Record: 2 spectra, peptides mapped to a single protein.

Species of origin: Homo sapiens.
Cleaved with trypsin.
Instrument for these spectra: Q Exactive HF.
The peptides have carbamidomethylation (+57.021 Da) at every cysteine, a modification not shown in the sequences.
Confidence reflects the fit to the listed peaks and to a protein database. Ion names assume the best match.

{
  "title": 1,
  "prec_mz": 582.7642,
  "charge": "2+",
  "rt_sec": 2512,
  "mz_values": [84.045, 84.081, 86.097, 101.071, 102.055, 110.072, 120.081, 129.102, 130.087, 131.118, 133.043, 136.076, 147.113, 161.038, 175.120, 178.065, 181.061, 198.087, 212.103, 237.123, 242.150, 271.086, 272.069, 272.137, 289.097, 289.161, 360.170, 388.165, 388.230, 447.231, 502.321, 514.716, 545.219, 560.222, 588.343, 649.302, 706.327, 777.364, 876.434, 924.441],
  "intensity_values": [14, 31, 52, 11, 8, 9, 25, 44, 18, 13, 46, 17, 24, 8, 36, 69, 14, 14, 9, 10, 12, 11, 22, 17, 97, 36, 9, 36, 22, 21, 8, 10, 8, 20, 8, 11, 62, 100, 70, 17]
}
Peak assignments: [(175.120, "y1 +R"), (447.231, "y4 +GSQ"), (649.302, "y5 +W[Oxidation]"), (706.327, "y6 +G"), (777.364, "y7 +A"), (876.434, "y8 +V"), (289.097, "b2 +CQ"), (388.165, "b3 +V"), (271.086, "b2-18"), (272.069, "b2-17"), (133.043, "a1"), (360.170, "a3"), (84.045, "immonium Q-17"), (101.071, "immonium Q")]
Proposed sequence: CQVAGW[Oxidation]GSQR
Match confidence: 0.90

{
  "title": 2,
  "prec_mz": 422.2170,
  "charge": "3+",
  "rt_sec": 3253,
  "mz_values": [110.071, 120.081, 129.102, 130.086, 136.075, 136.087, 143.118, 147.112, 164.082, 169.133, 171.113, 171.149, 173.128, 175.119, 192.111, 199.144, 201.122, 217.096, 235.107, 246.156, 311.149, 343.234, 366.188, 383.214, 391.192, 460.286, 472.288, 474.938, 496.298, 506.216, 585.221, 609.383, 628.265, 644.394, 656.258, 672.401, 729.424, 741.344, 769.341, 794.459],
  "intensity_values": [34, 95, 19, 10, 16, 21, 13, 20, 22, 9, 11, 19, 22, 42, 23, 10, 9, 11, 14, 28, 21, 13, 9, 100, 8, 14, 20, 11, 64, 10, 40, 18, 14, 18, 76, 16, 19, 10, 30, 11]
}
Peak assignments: [(175.119, "y1 +R"), (246.156, "y2 +A"), (383.214, "y3 +H"), (192.111, "y3(2+)"), (496.298, "y4 +I"), (609.383, "y5 +L"), (794.459, "y8 +GGA"), (164.082, "b1 +[Delta:H(2)C(2)]-H"), (311.149, "b2 +F"), (585.221, "b5 +CGG"), (656.258, "b6 +A"), (769.341, "b7 +L"), (366.188, "y3-17"), (136.087, "a1"), (628.265, "a6"), (741.344, "a7"), (110.071, "immonium H"), (120.081, "immonium F")]
Proposed sequence: [Delta:H(2)C(2)]-HFCGGALIHAR
Match confidence: 0.85
Not ruled out: something unlisted, probability 0.15

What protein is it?
Azurocidin (AZU1, P20160).

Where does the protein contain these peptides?
HFCGGALIHAR (50-60), CQVAGWGSQR (149-158).

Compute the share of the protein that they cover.
Coverage: 21 of 251 residues, 8%.